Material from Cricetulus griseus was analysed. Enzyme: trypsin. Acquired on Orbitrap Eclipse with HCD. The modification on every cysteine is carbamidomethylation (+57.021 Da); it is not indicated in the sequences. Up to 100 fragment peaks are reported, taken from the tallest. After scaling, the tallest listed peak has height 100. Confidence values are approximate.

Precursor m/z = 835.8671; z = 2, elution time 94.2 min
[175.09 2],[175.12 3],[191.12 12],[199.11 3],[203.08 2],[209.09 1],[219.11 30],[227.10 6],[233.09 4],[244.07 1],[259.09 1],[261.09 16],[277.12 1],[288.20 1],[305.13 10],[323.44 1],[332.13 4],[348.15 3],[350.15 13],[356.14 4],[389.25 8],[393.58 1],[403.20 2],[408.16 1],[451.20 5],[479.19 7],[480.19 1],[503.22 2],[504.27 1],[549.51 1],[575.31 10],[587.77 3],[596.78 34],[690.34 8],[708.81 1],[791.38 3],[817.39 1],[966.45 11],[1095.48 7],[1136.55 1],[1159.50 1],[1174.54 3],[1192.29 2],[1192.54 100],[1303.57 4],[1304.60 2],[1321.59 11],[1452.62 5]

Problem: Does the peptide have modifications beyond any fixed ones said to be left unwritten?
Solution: No, none to report.

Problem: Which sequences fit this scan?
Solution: FAMEPEEFDADTLR (prob. 0.99)

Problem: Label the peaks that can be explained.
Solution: 175.12 (y1+), 288.20 (y2+), 389.25 (y3+), 504.27 (y4+), 575.31 (y5+), 690.34 (y6+), 966.45 (y8+), 1095.48 (y9+), 1192.54 (y10+), 596.78 (y10++), 1321.59 (y11+), 1452.62 (y12+), 219.11 (b2+), 350.15 (b3+), 479.19 (b4+), 1174.54 (y10-H2O+), 587.77 (y10-H2O++), 1303.57 (y11-H2O+), 191.12 (a2+), 451.20 (a4+), 175.09 (AM-CO internal), 199.11 (EP-CO internal), 203.08 (AM internal), 209.09 (EP-H2O internal), 227.10 (EP internal), 233.09 (ME-CO internal), 259.09 (EE internal), 261.09 (ME internal), 277.12 (EF internal), 332.13 (AME internal), 356.14 (EPE internal)